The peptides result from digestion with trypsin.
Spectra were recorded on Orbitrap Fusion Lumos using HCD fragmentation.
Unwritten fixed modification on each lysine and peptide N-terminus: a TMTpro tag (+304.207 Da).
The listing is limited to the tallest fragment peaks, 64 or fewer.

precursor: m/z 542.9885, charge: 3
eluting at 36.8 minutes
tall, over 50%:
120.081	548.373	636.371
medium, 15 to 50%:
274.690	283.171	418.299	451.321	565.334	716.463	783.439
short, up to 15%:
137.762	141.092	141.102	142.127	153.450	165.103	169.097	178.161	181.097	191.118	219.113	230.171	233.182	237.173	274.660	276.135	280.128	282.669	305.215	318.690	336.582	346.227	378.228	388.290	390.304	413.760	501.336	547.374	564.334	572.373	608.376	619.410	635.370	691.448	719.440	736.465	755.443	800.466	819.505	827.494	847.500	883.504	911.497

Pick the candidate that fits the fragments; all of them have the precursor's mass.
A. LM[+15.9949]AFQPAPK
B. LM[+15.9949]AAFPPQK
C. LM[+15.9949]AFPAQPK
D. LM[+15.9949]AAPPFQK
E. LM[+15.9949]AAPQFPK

Answer: A
Matching b and y ions: 10 for A, 4 for B, 7 for C, 4 for D and 6 for E.

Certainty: very strong, 99%
What each peak is: [(451.321, "y1"), (548.373, "y2"), (274.690, "y2(2+)"), (619.410, "y3"), (716.463, "y4"), (418.299, "b1"), (565.334, "b2"), (636.371, "b3"), (783.439, "b4"), (911.497, "b5"), (827.494, "y5-NH3"), (501.336, "b2-CH4SO"), (572.373, "b3-CH4SO"), (719.440, "b4-CH4SO"), (847.500, "b5-CH4SO"), (390.304, "a1"), (608.376, "a3"), (755.443, "a4"), (883.504, "a5"), (141.102, "int(PA-CO)"), (169.097, "int(PA)"), (191.118, "int(AF-CO)"), (219.113, "int(AF)"), (276.135, "int(FQ)"), (120.081, "immonium F"), (305.215, "whole tag")]